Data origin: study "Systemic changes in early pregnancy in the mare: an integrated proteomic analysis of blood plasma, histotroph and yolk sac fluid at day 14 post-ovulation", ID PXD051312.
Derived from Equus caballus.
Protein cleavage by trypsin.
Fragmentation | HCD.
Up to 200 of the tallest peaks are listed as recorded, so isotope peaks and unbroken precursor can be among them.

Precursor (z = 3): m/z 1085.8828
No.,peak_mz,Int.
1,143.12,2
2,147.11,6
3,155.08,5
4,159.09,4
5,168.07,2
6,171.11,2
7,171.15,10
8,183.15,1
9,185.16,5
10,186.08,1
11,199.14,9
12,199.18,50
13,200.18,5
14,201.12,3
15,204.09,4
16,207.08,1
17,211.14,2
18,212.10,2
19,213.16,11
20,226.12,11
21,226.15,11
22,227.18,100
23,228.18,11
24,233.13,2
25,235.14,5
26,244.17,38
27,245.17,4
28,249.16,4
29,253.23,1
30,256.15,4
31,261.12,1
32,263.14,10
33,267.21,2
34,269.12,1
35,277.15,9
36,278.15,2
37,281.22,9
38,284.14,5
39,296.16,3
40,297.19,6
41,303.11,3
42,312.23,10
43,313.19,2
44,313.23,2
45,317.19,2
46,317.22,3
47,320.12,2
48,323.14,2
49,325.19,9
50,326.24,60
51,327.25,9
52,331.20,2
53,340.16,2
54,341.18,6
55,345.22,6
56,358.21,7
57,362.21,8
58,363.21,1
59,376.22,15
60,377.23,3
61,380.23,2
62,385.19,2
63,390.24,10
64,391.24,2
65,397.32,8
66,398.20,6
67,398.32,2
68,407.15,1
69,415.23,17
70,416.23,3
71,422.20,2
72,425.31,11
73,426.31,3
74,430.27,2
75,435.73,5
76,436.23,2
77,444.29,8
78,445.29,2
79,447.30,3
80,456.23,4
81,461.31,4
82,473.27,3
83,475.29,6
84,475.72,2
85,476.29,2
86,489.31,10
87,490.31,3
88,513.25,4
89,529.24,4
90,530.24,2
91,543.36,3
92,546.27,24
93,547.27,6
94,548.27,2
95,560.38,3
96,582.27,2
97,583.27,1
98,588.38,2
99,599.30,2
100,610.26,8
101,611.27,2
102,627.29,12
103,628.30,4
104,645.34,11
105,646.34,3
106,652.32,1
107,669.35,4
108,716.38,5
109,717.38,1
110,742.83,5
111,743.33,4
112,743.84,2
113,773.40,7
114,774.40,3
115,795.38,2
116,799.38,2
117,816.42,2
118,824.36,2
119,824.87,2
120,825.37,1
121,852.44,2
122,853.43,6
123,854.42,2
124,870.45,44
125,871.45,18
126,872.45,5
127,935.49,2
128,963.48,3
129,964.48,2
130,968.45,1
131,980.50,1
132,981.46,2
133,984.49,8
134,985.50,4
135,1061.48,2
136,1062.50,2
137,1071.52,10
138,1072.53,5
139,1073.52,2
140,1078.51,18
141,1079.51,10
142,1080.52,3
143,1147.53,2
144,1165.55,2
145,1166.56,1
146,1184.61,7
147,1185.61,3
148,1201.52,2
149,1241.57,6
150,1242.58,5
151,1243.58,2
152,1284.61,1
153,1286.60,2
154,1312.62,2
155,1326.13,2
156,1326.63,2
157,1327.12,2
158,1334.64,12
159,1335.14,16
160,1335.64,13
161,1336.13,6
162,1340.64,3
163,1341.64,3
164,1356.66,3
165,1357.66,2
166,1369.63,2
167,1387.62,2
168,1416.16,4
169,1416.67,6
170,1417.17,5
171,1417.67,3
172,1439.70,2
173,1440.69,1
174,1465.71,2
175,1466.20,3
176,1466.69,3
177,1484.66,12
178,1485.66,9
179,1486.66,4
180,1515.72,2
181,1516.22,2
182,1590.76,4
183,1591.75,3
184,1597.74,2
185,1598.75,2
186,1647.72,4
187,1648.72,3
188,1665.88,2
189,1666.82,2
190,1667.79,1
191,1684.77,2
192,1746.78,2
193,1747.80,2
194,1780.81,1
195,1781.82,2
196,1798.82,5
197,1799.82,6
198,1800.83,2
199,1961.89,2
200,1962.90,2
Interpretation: LLVVYPWTQRFFDSFGDLSNPGAVMGNPK
Posterior probability: 0.99
Modified residues: none
Molecular formula: C152H223N37O41S
Calculated monoisotopic mass: 3254.6223 Da
Precursor error: +1.3 ppm
Share of listed intensity explained: 70%
Backbone bonds with an ion: 19 of 28
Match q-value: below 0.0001
Protein: Hemoglobin subunit beta (HBB, P02062)
Observed mass: 3254.627 Da
Stretches of unproven order: P6-Q9, R10-D13, S14-F15, G16-D17
Fragment annotation: 147.11 -> y1, 244.17 -> y2, 358.21 -> y3, 415.23 -> y4, 546.27 -> y5, 645.34 -> y6, 716.38 -> y7, 773.40 -> y8, 870.45 -> y9, 435.73 -> y9²⁺, 984.49 -> y10, 1071.52 -> y11, 1184.61 -> y12, 1356.66 -> y14, 1590.76 -> y16, 1078.51 -> y20²⁺, 1334.64 -> y24²⁺, 1416.16 -> y25²⁺, 1465.71 -> y26²⁺, 227.18 -> b2, 326.24 -> b3, 425.31 -> b4, 588.38 -> b5, 1665.88 -> b13, 226.15 -> y2-H2O, 341.18 -> y3-NH3, 398.20 -> y4-NH3, 529.24 -> y5-NH3, 853.43 -> y9-NH3, 199.18 -> a2, 397.32 -> a4, 560.38 -> a5, 143.12 -> int AV-CO, 155.08 -> int PG, 171.11 -> int AV, 171.15 -> int VV-CO, 185.16 -> int LV-CO, 199.14 -> int VV, 201.12 -> int LS, 212.10 -> int NP, 213.16 -> int LV, 226.12 -> int PGA, 233.13 -> int YP-CO, 235.14 -> int VY-CO, 256.15 -> int PW-CO, 261.12 -> int YP, 263.14 -> int VY, 269.12 -> int NPG, 284.14 -> int PW, 303.11 -> int MGN, 312.23 -> int LVV, 320.12 -> int FGD, 325.19 -> int PGAV, 340.16 -> int NPGA, 362.21 -> int VVY, 385.19 -> int PWT, 407.15 -> int DSFG, 456.23 -> int PGAVM, 475.29 -> int LVVY, 513.25 -> int PWTQ, 669.35 -> int PWTQR, 816.42 -> int PWTQRF, 159.09 -> Imm-W, 200.18 -> a2 M+1, 228.18 -> b2 M+1, 245.17 -> y2 M+1, 313.23 -> int LVV M+1, 327.25 -> b3 M+1, 363.21 -> int VVY M+1, 398.32 -> a4 M+1, 416.23 -> y4 M+1, 426.31 -> b4 M+1, 436.23 -> y9²⁺ M+1, 476.29 -> int LVVY M+1, 530.24 -> y5-NH3 M+1, 547.27 -> y5 M+1, 646.34 -> y6 M+1, 717.38 -> y7 M+1, 774.40 -> y8 M+1, 854.42 -> y9-NH3 M+1, 871.45 -> y9 M+1, 872.45 -> y9 M+2, 985.50 -> y10 M+1, 1072.53 -> y11 M+1, 1073.52 -> y11 M+2, 1185.61 -> y12 M+1, 1335.14 -> y24²⁺ M+1, 1335.64 -> y24²⁺ M+2, 1357.66 -> y14 M+1, 1416.67 -> y25²⁺ M+1, 1417.17 -> y25²⁺ M+2, 1417.67 -> y25²⁺ M+3, 1466.20 -> y26²⁺ M+1, 1591.75 -> y16 M+1